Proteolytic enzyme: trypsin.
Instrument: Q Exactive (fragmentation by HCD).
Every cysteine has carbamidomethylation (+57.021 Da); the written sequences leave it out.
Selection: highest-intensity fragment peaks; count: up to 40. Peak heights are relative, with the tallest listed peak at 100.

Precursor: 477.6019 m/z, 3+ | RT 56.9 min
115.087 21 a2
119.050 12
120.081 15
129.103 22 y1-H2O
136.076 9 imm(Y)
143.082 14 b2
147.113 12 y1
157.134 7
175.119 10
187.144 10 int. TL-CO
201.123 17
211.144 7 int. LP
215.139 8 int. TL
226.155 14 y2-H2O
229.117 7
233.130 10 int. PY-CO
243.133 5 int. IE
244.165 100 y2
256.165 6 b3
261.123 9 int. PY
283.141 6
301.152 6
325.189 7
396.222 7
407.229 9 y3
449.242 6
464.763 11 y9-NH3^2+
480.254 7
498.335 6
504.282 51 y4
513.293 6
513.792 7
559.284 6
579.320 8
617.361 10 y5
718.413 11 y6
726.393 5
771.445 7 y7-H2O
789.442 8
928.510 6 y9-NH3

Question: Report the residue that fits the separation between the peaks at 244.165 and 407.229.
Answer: gap=163.064; residue=tyrosine (Y); residue mass=163.063

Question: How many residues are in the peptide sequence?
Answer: Residues: 14.

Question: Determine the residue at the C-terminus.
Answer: K = lysine.

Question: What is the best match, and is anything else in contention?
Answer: AAIETGVATLPYPK 99%

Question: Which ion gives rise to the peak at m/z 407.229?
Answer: The identity of the m/z 407.229 peak is y3: the last 3 residues (YPK), charge 1+.

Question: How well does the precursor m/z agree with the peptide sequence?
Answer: Theoretical m/z = 477.6012, thus error = +1.5 ppm.

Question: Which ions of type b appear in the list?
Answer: b2 and b3.